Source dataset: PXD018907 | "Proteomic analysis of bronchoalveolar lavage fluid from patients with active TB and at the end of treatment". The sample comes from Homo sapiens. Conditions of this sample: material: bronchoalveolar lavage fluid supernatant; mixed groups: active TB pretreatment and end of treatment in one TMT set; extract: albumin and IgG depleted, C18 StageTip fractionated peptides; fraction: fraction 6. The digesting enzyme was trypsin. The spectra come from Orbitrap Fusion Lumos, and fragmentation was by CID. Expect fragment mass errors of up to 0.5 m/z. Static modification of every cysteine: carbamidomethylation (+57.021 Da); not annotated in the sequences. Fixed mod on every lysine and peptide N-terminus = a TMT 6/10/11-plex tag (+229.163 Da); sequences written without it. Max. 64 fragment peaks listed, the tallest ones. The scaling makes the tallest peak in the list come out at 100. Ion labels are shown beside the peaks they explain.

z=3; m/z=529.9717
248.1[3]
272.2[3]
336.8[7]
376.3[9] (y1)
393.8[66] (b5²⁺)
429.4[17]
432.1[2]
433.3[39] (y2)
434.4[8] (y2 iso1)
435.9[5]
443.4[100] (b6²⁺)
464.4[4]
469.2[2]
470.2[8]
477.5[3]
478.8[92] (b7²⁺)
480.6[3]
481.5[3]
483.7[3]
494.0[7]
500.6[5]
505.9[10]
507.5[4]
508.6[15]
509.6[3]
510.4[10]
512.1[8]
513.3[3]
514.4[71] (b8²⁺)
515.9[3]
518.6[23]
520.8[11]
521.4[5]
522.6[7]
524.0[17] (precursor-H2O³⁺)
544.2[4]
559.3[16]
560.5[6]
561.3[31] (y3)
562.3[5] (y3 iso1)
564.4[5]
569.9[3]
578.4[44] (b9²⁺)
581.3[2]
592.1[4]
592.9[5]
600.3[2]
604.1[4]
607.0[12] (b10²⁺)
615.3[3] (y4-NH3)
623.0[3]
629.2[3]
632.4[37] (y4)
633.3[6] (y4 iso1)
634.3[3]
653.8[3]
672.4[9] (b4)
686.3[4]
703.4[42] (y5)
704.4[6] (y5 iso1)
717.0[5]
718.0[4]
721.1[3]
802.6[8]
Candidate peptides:
  SFAHNVAAQGK	0.99
Modifications: only the fixed ones | Precursor error: -0.1 ppm | Matched intensity: 69% | Species: Homo sapiens | Cleavage: one end was not made by the enzyme | Order not shown by the fragments: S1-H4